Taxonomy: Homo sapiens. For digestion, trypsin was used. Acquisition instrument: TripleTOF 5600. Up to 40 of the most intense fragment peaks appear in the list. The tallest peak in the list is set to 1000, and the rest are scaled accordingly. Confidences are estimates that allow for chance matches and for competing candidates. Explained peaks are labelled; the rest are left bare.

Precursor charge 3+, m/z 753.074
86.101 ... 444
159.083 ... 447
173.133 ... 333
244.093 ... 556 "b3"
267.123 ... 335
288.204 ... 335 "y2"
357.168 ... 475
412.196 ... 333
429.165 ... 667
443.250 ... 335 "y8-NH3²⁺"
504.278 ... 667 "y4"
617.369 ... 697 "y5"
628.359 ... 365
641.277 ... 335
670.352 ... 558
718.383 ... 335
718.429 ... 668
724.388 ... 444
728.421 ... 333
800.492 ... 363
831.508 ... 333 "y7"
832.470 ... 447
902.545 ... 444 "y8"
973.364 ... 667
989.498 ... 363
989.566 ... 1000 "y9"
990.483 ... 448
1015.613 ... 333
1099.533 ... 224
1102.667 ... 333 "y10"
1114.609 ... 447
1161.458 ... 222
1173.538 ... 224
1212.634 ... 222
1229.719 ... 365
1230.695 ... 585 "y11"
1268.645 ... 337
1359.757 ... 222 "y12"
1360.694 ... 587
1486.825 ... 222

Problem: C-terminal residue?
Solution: R, arginine.

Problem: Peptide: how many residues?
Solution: A total of 21 residues.

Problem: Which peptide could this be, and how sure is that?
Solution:
1. GEGLVLSLEEQLSALTLSELR (prob. 99%)

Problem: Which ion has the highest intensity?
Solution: m/z 989.566 is y9: the last 9 residues (SALTLSELR), charge 1+.

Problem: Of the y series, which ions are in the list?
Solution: y2, y4, y5, y7, y8, y9, y10, y11 and y12.

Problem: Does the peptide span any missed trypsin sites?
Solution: There are none.

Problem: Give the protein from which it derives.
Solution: Transcription termination factor 2 (TTF2, Q9UNY4), residues 944 to 964.